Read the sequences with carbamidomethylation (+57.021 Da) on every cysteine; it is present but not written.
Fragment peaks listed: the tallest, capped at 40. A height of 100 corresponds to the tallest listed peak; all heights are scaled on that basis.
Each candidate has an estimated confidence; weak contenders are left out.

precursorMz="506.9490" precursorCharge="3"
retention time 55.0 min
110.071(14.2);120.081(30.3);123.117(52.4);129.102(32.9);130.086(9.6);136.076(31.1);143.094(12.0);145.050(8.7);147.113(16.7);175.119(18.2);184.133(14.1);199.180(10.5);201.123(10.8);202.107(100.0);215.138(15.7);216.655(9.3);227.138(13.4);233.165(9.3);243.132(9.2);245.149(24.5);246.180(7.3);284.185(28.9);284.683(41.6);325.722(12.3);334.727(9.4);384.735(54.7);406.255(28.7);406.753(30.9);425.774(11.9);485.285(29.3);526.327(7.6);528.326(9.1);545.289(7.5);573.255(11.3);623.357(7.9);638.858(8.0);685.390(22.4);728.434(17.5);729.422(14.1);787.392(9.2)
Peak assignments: 110.07 immonium H | 120.08 immonium F | 129.10 y1-H2O | 130.09 y1-NH3 | 147.11 y1 | 215.14 a2 | 243.13 b2 | 246.18 y2 | 638.86 y11^2
Best match: IEGTVFHVFDKVK
Certainty: very likely, 90%
Calculated monoisotopic mass: 1517.8242 Da; Error: +0.6 ppm; Intensity explained: 18%; Bonds covered: 3 of 12; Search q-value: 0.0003; Species: Mus musculus; Measured neutral mass: 1517.825 Da

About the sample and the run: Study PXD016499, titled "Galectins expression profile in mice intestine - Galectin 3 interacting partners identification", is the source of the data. Source species: Mus musculus. The study asks whether glycolipid- and galectin-driven (GL-Lect) endocytosis operates in mouse intestinal enterocytes. Galectins in jejunum enterocyte lysates were enriched with lactose beads and identified by MS. His-tagged galectin-3 bound to jejunum (versus PBS alone) was pulled down with Ni-NTA to identify its binding partners. Sample conditions: strain: C57BL/6; material: jejunum enterocytes. The sample was digested using trypsin. Spectra were acquired by HCD fragmentation.